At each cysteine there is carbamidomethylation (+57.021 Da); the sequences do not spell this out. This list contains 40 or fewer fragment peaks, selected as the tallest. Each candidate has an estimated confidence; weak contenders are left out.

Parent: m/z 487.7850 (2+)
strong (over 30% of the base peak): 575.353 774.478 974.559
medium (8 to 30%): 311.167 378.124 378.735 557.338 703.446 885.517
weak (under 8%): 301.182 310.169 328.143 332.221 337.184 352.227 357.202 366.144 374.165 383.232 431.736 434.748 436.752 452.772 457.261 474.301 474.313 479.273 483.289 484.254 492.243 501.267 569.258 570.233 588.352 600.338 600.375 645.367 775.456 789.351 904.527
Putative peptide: AEAKTVTVR, very strong
Error: -0.2 ppm; Intensity explained: 65%; Protein match: Large ribosomal subunit protein uL30 (rpmD, B8H4F2); Location: 2-10; Taxon: Caulobacter vibrioides
Explained peaks: 352.227 is y6++, 474.301 is y4, 479.273 is precursor-NH3++, 501.267 is b5, 557.338 is y5-H2O, 575.353 is y5, 600.338 is b6, 703.446 is y6, 774.478 is y7, 885.517 is y8-H2O, 974.559 is precursor

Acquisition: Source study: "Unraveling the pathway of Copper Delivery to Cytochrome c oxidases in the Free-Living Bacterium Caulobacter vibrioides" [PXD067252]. The biological material was derived from Caulobacter vibrioides NA1000. The study examines how Caulobacter vibrioides delivers copper to its aa3-type and cbb3-type cytochrome c oxidases, including the roles of the FixI ATPase, the PccA chaperone, CtaG and the outer membrane receptor TccA. Label-free proteomics compared whole-cell proteomes of wild type and Cu-trafficking or oxidase mutants, and of cells grown aerobically or microaerobically in PYE medium. Sample details: strain: NA1000; material: whole cells. The enzyme used for digestion was trypsin. Instrument | timsTOF Pro.